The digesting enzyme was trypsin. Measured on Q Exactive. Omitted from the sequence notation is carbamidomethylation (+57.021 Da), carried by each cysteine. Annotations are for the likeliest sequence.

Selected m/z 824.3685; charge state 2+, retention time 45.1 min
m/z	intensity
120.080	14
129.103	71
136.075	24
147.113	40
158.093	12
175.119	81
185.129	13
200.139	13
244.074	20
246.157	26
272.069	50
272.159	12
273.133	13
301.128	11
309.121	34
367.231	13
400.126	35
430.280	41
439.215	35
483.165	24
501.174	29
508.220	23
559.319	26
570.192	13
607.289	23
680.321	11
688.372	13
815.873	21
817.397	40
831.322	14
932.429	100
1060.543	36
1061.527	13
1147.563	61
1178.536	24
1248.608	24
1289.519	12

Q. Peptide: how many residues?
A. Length: 14 residues.

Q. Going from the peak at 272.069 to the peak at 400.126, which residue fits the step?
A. The residue matching the gap of 128.057 is glutamine (Q), residue mass 128.059.

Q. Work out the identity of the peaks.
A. 175.12 y(1); 246.16 y(2); 430.28 y(4); 559.32 y(5); 688.37 y(6); 817.40 y(7); 932.43 y(8); 1060.54 y(9); 1147.56 y(10); 1248.61 y(11); 272.07 b(2); 400.13 b(3); 501.17 b(4); 831.32 b(7); 1289.52 b(11); 158.09 y(1)-NH3; 680.32 y(12)-NH3++; 483.17 b(4)-H2O; 570.19 b(5)-H2O; 244.07 a(2); 185.13 int AL

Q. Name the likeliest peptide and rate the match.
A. (pyro)-QCQTSKDEEEALAR
Assignment confidence: high, 99%
Close rivals: -

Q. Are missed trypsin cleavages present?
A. 1, namely after K6.